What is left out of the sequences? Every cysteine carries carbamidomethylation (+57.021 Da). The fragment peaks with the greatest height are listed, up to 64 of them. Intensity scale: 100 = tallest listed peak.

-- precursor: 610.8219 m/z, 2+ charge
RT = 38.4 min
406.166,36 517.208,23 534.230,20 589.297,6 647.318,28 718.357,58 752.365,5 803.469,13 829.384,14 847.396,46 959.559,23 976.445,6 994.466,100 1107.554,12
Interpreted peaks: {"406.17": "y3+", "534.23": "y4+", "647.32": "y5+", "718.36": "y6+", "847.40": "y7+", "994.47": "y8+", "1107.55": "y9+", "517.21": "y4-NH3+", "829.38": "y7-H2O+", "976.45": "y8-H2O+"}
Putative IDs:
  LLFEALQYSH: 0.99
Theoretical neutral mass: 1219.6237 Da | Error: +4.5 ppm | Intensity explained: 88% | Measured neutral mass: 1219.629 Da | Cleavage: one end was not made by the enzyme | Order not fixed by the main ion series: Y8-H10

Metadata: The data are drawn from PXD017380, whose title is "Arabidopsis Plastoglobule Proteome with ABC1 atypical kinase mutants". The sample was obtained from Arabidopsis thaliana. Experimental condition: strain: Col-0; time: 2.5 weeks growth; medium: soil, 16 hour photoperiod. Proteolytic enzyme: trypsin. Recorded on Q Exactive.